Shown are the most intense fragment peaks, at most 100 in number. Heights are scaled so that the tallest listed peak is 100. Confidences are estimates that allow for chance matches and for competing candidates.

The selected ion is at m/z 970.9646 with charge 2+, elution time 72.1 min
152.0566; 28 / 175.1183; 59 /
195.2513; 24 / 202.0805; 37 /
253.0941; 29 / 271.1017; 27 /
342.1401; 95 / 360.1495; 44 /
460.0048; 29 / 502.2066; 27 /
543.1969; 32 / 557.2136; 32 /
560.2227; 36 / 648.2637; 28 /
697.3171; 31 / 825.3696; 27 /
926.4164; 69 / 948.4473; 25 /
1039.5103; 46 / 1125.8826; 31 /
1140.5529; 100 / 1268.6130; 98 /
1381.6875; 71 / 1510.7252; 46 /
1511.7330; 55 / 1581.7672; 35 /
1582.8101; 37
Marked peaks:
* 175.1183 = y1
* 697.3171 = y5
* 825.3696 = y6
* 926.4164 = y7
* 1039.5103 = y8
* 1140.5529 = y9
* 1268.6130 = y10
* 1381.6875 = y11
* 1510.7252 = y12
* 1581.7672 = y13
* 202.0805 = b2
* 360.1495 = b4
* 560.2227 = b6
* 271.1017 = b3-H2O
* 342.1401 = b4-H2O
* 1511.7330 = y12 M+1
Peptide matches: {"(+57.02)-GSSAAELQTLTQTEYER": 0.60}
Precursor neutral mass: 1939.915 Da

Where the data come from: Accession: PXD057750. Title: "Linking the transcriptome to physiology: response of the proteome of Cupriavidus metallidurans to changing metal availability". The sample originates from Cupriavidus metallidurans CH34. Peptides were produced with trypsin as the protease. These are HCD spectra acquired on Orbitrap Exploris 480.